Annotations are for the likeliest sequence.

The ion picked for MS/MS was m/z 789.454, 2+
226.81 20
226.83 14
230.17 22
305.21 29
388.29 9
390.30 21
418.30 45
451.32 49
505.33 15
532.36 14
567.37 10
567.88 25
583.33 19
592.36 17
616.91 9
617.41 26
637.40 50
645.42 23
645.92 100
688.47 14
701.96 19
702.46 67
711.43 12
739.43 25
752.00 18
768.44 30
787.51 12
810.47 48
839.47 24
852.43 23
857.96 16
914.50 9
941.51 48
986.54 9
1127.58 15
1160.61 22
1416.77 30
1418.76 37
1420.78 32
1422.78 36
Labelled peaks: y1+ +K(tmtpro) at 451.32; y2+ +W at 637.40; y3+ +M at 768.44; y4+ +A at 839.47; y5+ +F at 986.54; y7+ +SS at 1160.61; b1+ +(tmtpro)-L at 418.30; b2+ +S at 505.33; b3+ +S at 592.36; b4+ +F at 739.43; b5+ +A at 810.47; b6+ +M at 941.51; b7+ +W at 1127.58; a1+ at 390.30; a4+ at 711.43; tag ion at 305.21
Top candidate: (tmtpro)-LSSFAMWK(tmtpro), probability 0.65 / (tmtpro)-ISSFAMWK(tmtpro), probability 0.35
These differ only by I and L, which have the same mass.
Precursor neutral mass: 1576.893 Da

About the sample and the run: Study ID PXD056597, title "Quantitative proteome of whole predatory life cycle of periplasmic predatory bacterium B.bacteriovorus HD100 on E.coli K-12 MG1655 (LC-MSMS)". Derived from Bdellovibrio bacteriovorus HD100. Sample details: strain: HD100 and K-12 MG1655; material: cell pellet; genotype: wild type; medium: Ca/HEPES buffer. Digestion was done with trypsin. Instrument: Orbitrap Fusion Lumos.